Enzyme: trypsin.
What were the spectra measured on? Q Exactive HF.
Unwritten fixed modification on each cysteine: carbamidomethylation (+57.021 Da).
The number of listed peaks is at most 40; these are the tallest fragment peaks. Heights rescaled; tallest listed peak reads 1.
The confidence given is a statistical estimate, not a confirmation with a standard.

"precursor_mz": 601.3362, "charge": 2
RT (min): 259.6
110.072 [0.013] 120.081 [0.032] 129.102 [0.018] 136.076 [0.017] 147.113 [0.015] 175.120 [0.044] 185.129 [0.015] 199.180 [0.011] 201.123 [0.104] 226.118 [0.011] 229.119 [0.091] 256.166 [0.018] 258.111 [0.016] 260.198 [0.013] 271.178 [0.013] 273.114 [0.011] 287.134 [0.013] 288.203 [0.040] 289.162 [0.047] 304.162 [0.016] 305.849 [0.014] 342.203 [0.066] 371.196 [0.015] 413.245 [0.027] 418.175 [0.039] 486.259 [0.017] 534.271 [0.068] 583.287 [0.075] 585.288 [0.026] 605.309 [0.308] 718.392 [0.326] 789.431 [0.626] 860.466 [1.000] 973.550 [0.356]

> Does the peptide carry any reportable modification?
None.

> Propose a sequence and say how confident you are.
DLLAALAVMER
Reliability: confident, 99%
Next best: none

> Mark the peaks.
{"175.120": "y(1)", "185.129": "int LA", "201.123": "a(2)", "229.119": "b(2)", "256.166": "int LAA", "287.134": "y(2)-NH3", "304.162": "y(2)", "342.203": "b(3)", "418.175": "y(3)-NH3", "534.271": "y(4)", "605.309": "y(5)", "718.392": "y(6)", "789.431": "y(7)", "860.466": "y(8)", "973.550": "y(9)"}

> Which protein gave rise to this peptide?
ARM repeat protein (TGVEG_273905, A0A125YIE4, Toxoplasma gondii), residues 219 to 229; the same sequence is also encoded elsewhere (other genes: 1).